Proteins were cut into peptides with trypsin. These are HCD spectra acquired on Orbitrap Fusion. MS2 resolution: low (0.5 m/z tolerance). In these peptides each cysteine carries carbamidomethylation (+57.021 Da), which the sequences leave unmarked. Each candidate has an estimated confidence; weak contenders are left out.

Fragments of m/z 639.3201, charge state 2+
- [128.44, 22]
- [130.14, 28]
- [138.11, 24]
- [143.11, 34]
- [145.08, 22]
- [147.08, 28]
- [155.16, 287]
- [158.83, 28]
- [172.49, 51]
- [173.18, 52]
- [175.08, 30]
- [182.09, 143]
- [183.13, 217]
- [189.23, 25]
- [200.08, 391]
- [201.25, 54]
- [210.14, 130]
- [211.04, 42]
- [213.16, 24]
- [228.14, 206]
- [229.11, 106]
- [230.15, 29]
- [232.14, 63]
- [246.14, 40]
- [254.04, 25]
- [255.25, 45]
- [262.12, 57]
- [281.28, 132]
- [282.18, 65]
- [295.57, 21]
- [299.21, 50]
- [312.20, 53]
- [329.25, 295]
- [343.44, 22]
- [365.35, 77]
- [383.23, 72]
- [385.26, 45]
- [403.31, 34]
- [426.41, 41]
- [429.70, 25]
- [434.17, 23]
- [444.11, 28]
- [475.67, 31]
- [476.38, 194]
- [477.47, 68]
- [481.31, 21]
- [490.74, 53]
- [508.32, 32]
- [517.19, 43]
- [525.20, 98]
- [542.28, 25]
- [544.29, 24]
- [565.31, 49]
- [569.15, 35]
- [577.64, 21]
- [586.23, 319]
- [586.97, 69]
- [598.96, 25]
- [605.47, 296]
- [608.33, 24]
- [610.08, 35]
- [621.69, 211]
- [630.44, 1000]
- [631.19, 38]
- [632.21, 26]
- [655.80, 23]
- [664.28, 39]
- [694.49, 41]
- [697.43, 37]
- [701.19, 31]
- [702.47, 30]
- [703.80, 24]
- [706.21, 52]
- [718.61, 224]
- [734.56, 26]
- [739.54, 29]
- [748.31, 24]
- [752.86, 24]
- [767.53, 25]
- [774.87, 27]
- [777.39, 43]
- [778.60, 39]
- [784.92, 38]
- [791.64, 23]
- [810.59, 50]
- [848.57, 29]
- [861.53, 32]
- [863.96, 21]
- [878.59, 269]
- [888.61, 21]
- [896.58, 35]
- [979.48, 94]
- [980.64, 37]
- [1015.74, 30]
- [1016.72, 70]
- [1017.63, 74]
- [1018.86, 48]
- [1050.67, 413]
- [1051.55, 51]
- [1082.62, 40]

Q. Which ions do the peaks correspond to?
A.
200.08: a2
210.14: b2-H2O
228.14: b2
255.25: y2-NH3
281.28: b3-H2O
299.21: b3
329.25: y3
383.23: b4-NH3
476.38: y4
477.47: y4 iso1
542.28: b5-H2O
605.47: y5
630.44: precursor-H2O²⁺
718.61: y6
861.53: y7-NH3
878.59: y7
979.48: y8
980.64: y8 iso1
1050.67: y9
1051.55: y9 iso1

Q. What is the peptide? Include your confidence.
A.
* QVATCLEFGPR, almost certain, 99%

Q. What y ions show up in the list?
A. y3, y4, y5, y6, y7, y8 and y9.

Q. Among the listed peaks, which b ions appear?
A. b2 and b3.

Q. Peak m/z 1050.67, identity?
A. The annotation at m/z 1050.67 is y9, which stands for the last 9 residues (ATCLEFGPR), charge 1+.